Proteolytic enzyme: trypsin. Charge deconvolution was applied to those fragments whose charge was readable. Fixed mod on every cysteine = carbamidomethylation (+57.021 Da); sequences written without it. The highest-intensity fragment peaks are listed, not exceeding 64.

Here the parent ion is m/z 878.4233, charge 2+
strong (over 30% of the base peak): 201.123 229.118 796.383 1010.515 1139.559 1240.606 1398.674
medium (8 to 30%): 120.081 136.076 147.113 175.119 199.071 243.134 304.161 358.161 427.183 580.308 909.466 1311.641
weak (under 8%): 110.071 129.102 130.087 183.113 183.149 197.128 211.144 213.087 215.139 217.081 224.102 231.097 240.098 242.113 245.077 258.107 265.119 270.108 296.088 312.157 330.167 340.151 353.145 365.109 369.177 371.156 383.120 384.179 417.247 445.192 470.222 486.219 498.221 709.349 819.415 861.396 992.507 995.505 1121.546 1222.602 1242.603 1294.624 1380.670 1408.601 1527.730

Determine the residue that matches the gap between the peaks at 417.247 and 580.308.
Between the peaks lies a gap of 163.061, matching tyrosine (Y), for which the residue mass is 163.063.

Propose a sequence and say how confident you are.
DLESATETLSEYLER
P(correct): 90%

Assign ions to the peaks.
136.076,immonium Y
175.119,y1
197.128,internal TL-H2O
199.071,internal ES-H2O
201.123,a2
213.087,internal TE-H2O
215.139,internal TL
217.081,internal ES
229.118,b2
231.097,internal TE
243.134,internal LE
304.161,y2
330.167,a3
340.151,b3-H2O
358.161,b3
417.247,y3
427.183,b4-H2O
445.192,b4
498.221,b5-H2O
580.308,y4
709.349,y5
796.383,y6
909.466,y7
992.507,y8-H2O
1010.515,y8
1121.546,y9-H2O
1139.559,y9
1222.602,y10-H2O
1240.606,y10
1294.624,y11-NH3
1311.641,y11
1380.670,y12-H2O
1398.674,y12
1527.730,y13

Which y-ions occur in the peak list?
y1, y2, y3, y4, y5, y6, y7, y8, y9, y10, y11, y12 and y13.

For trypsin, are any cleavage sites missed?
Count: 0.

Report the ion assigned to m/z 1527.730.
The ion at m/z 1527.730 is y13, corresponding to the last 13 residues (ESATETLSEYLER), charge 1+.

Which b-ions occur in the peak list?
b2, b3 and b4.